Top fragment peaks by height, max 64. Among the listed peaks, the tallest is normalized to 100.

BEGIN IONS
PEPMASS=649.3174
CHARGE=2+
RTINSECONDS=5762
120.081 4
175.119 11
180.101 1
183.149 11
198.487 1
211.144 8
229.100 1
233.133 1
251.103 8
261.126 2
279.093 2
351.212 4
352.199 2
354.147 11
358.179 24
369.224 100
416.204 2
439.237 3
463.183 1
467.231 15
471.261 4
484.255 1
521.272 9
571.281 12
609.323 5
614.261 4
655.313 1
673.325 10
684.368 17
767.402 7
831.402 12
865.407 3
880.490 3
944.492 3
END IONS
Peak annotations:
175.119: y1
183.149: int(LP-28)
211.144: int(LP)
229.100: a2
233.133: int(LM[Oxidation]-28)
261.126: int(LM[Oxidation])
351.212: y3-18
352.199: y3-17
354.147: b3
358.179: int(PLM[Oxidation])
369.224: y3
416.204: y7^2
439.237: a4
463.183: int(M[Oxidation]LSD)
467.231: b4
471.261: int(LPLM[Oxidation])
484.255: y4
521.272: y9^2
571.281: y5
614.261: b5
673.325: int(PLM[Oxidation]LSD)
684.368: y6
767.402: y7-64
831.402: y7
865.407: b8-64
880.490: y8-64
944.492: y8
Best hit: C[Pyro-carbamidomethyl]LPLM[Oxidation]LSDPPR (leaning)

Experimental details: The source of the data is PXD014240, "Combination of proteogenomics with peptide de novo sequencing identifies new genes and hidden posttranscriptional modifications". The sample was obtained from Sordaria macrospora. Proteogenomics study refining the genome annotation of the model fungus Sordaria macrospora by combining database searches, six-frame translation and de novo peptide sequencing. Wild-type mycelium was grown in different media (BMM, CM, SWG) and for different times (2 to 7 days) to cover developmental and physiological states, including detection of A-to-I RNA editing events. Experimental condition: strain: R19027 (wild type); genotype: wild type; genome: PRJNA391581; material: mycelium; time: 7 days; medium: BMM liquid medium; method: trypsin digestion, pH 8. Digestion: trypsin.